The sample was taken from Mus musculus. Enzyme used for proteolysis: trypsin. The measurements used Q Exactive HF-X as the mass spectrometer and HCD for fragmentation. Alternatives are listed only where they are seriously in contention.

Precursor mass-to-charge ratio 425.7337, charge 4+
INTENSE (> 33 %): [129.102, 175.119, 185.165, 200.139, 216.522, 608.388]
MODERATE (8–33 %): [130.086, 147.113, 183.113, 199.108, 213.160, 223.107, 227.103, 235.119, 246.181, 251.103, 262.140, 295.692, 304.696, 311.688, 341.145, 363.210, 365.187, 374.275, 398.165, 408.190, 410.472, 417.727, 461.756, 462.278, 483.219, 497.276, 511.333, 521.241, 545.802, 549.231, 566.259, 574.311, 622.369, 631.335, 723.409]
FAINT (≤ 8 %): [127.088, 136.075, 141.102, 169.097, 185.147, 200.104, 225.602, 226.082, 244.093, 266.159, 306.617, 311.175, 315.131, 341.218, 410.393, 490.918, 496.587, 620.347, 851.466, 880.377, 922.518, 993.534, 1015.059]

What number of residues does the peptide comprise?
Peptide length = 16 residues.

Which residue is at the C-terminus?
Lysine, K.

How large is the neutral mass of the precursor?
The value is 1698.906 Da, the product of (m/z − 1.00728) and 4.

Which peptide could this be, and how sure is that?
VIPENGPAAQDPHKVK [secure]

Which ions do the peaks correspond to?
{"129.102": "y1-H2O+", "130.086": "y1-NH3+", "141.102": "PA-CO internal", "147.113": "y1+", "169.097": "PA internal", "185.165": "a2+", "199.108": "PE-CO internal", "200.104": "AQ internal", "213.160": "b2+", "226.082": "EN-H2O internal", "227.103": "PE internal", "235.119": "PH internal", "244.093": "EN internal", "246.181": "y2+", "266.159": "HK internal", "304.696": "y5++", "315.131": "AQD internal", "341.145": "PEN internal", "363.210": "PHK internal", "374.275": "y3+", "398.165": "PENG internal", "417.727": "y7-NH3++", "461.756": "y8++", "462.278": "PHKV internal", "483.219": "PAAQD internal", "496.587": "y14+++", "497.276": "y9++", "511.333": "y4+", "545.802": "y10++", "566.259": "PENGPA internal", "574.311": "y11++", "608.388": "y5+", "631.335": "y12++", "723.409": "y6+", "851.466": "y7+", "922.518": "y8+", "993.534": "y9+"}

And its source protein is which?
2-oxoglutarate dehydrogenase complex component E1 (Ogdh, Q60597), residues 884 to 899.